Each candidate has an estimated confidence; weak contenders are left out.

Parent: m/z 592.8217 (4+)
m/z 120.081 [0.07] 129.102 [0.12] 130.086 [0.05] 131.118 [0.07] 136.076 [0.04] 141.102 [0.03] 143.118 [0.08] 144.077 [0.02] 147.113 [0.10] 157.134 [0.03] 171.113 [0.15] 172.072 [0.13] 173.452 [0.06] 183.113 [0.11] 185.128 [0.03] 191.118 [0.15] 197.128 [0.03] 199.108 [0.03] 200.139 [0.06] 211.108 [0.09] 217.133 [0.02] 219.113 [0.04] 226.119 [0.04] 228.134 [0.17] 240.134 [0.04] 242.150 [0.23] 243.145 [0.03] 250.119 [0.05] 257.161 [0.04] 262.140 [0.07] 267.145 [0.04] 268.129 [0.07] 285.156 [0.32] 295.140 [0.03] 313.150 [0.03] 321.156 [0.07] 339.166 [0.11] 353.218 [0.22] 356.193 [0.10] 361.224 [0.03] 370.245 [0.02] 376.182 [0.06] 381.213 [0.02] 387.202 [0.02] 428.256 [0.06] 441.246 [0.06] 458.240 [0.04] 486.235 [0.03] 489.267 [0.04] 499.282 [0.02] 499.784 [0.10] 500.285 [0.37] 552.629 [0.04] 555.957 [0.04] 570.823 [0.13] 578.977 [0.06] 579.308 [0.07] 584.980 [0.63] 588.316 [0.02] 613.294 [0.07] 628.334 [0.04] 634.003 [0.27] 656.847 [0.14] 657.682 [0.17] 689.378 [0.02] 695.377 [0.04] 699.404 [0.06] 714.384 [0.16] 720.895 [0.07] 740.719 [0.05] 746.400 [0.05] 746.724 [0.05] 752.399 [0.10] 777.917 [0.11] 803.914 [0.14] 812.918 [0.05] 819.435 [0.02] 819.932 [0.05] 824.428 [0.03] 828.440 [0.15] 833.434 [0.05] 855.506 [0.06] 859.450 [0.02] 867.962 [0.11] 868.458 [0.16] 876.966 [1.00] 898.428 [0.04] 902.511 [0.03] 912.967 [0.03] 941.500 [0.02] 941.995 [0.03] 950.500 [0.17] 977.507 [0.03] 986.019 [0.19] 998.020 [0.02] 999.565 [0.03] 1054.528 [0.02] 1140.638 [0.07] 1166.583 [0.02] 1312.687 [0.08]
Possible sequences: {"INGLAFPTNKGDGLDRPILNDK": 0.99}
Modifications: none | Elemental formula: C104H170N30O33 | Precursor mass error: +1.3 ppm | Bonds covered: 18 of 21 | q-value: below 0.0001 | Species: Sulfurospirillum multivorans | Order not shown by the fragments: G13-D15, P17-I18
Ions assigned:
120.08 → imm. F
129.10 → y1-18
130.09 → y1-17
143.12 → internal-GL-28
144.08 → internal-NG-28
147.11 → y1
157.13 → internal-LA-28
171.11 → internal-GL
172.07 → internal-NG
185.13 → internal-LA
191.12 → internal-AF-28
199.11 → internal-PT
200.14 → a2
211.11 → b2-17
219.11 → internal-AF
228.13 → b2
242.15 → internal-GLA
243.15 → internal-NK
257.16 → a3
262.14 → y2
267.15 → b3-18
268.13 → b3-17
285.16 → b3
295.14 → internal-PTN-18
313.15 → internal-PTN
356.19 → internal-NGLA
376.18 → y3
381.21 → b4-17
428.26 → y7^2
441.25 → internal-PTNK
489.27 → y4
552.63 → y15^3
570.82 → y10^2
584.98 → y16^3
588.32 → precursor-18^4
613.29 → internal-PTNKGD
628.33 → y11^2
634.00 → y17^3
656.85 → y12^2
657.68 → y18^3
695.38 → y19^3
699.40 → y6
714.38 → y20^3
720.90 → y13^2
752.40 → y21^3
777.92 → y14^2
819.44 → y15-18^2
819.93 → y15-17^2
828.44 → y15^2
855.51 → y7
867.96 → y16-18^2
868.46 → y16-17^2
876.97 → y16^2
941.50 → y17-18^2
942.00 → y17-17^2
950.50 → y17^2
977.51 → y18-17^2
986.02 → y18^2
1140.64 → y10
1312.69 → y12

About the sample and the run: The study covers Sulfurospirillum multivorans and Sulfurospirillum cavolei NBRC 109482. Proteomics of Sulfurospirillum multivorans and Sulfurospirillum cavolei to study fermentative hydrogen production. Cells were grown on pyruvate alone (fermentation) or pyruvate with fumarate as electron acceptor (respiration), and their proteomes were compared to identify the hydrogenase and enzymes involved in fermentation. Experimental condition: material: cells; extract: crude extract, short SDS gel cleanup. Digestion was done with trypsin. Spectra were acquired by HCD fragmentation; the instrument was Orbitrap Fusion.